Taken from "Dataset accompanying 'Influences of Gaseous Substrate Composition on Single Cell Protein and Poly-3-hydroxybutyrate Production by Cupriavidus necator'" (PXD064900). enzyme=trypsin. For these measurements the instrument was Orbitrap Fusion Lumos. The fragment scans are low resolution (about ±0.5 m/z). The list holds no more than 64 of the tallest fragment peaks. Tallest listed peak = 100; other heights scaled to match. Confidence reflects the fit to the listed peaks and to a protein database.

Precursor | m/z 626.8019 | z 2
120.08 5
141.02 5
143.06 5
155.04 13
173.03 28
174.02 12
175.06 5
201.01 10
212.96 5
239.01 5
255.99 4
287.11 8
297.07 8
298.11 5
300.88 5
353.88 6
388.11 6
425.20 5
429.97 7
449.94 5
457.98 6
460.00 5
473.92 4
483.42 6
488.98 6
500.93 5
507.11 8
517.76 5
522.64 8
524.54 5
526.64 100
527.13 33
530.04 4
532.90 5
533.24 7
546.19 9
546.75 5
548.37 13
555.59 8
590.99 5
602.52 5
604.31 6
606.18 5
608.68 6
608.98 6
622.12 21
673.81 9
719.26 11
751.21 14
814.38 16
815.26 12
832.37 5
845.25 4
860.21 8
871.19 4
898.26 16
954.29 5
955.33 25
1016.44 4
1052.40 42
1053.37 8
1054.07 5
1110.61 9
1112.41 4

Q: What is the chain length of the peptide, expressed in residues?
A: Number of residues: 11.

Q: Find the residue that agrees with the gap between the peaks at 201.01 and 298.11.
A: Gap: 97.10 | Match: proline (P) | Residue mass: 97.05

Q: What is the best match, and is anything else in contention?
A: TVPGFEDFNAR (99%)

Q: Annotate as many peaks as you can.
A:
120.08	immonium F
173.03	a2
201.01	b2
298.11	b3
507.11	y4
526.64	y9++
622.12	y5
751.21	y6
898.26	y7
955.33	y8
1052.40	y9
1053.37	y9 iso1

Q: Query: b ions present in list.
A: b2 and b3.

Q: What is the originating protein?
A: FdhF/YdeP family oxidoreductase (cbbB, Q0K1F2), residues 586 to 596.

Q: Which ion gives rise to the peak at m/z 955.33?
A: m/z 955.33 corresponds to y8, i.e. the last 8 residues (GFEDFNAR), charge 1+.

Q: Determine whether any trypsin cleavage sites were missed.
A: Zero missed sites.